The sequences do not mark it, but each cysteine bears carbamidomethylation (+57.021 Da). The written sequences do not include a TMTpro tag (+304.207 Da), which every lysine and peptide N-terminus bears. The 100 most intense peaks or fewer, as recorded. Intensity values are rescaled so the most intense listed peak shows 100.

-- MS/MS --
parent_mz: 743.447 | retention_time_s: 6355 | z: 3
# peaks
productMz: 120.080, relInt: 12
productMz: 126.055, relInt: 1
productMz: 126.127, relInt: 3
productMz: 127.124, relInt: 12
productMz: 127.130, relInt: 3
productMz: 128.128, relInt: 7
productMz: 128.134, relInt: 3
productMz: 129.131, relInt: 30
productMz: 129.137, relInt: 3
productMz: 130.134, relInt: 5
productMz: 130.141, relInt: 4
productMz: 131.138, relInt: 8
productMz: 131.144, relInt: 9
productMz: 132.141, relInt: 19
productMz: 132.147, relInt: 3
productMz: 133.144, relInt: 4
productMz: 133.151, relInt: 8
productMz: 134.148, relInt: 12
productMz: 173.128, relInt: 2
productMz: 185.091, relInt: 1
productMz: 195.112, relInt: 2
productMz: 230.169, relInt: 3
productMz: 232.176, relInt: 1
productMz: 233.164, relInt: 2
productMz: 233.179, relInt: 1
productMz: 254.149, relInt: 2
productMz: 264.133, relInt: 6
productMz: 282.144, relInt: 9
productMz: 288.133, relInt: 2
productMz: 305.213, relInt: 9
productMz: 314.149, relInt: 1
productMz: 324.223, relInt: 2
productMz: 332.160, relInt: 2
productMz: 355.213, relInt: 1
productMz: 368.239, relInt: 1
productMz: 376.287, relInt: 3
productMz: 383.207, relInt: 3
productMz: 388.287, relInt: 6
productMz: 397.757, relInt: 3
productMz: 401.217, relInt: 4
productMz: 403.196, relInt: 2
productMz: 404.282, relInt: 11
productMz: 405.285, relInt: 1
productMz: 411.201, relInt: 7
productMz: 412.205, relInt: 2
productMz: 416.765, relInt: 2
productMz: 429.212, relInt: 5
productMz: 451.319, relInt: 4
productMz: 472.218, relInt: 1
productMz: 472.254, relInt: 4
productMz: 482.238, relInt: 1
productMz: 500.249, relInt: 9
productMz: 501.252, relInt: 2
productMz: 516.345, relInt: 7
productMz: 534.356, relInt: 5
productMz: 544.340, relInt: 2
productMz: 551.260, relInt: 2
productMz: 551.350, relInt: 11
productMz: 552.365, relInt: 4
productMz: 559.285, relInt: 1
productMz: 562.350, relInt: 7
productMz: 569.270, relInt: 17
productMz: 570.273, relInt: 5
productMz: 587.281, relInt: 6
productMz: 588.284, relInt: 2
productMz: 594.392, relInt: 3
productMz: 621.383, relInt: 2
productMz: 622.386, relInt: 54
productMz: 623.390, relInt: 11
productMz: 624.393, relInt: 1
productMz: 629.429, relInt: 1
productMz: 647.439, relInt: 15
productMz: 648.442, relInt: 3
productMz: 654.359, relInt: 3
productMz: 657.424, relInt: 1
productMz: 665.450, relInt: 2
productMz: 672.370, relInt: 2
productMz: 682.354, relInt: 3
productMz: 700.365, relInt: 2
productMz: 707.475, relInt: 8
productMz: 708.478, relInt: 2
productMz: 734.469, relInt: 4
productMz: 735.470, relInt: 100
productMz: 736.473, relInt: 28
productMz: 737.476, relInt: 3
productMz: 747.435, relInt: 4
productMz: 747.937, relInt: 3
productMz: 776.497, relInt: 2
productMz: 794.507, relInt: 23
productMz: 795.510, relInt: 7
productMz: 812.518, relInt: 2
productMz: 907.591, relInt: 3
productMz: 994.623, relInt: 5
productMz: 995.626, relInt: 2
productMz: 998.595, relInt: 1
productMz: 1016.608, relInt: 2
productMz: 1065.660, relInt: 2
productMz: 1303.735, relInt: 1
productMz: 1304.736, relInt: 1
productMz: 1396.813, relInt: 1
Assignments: no assignments
Sequence: no reliable match

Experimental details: The sample is from Homo sapiens. The protease here was trypsin. How were the spectra acquired? On Orbitrap Exploris 480, using HCD.